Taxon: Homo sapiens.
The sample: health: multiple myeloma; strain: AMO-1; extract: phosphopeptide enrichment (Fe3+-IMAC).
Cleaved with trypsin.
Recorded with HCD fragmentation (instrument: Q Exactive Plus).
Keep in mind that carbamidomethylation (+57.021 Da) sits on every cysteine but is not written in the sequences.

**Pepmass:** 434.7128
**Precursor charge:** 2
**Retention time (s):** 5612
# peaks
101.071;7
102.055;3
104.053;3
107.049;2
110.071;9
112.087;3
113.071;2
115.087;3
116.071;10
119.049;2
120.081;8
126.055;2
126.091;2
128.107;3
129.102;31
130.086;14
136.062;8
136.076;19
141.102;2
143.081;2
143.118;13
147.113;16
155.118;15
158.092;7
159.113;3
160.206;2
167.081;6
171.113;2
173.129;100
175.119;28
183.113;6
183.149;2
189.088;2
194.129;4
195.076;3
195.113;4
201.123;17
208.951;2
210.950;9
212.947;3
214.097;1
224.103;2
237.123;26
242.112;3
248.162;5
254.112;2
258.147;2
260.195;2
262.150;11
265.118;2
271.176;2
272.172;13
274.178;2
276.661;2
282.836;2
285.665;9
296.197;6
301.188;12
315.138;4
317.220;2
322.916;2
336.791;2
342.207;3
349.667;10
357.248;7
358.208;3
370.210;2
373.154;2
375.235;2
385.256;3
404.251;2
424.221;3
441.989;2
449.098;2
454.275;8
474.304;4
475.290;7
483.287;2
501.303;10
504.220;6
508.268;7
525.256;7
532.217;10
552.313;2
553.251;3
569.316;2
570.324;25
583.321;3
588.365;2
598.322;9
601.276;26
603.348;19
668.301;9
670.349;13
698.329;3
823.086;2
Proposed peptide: SLS(+79.97)PSGLK [70%] / SLS(+79.97)GSPLK [25%]
Fragment matches for the first candidate:
147.113: y1
260.195: y2
317.220: y3
404.251: y4
501.303: y5
668.301: y6
201.123: b2
129.102: y1-H2O
130.086: y1-NH3
483.287: y5-H2O
570.324: y6-H3PO4
285.665: y6-H3PO4++
342.207: y7-H3PO4++
183.113: b2-H2O
173.129: a2
224.103: int(PSG-H2O)
242.112: int(PSG)
258.147: int(SGL)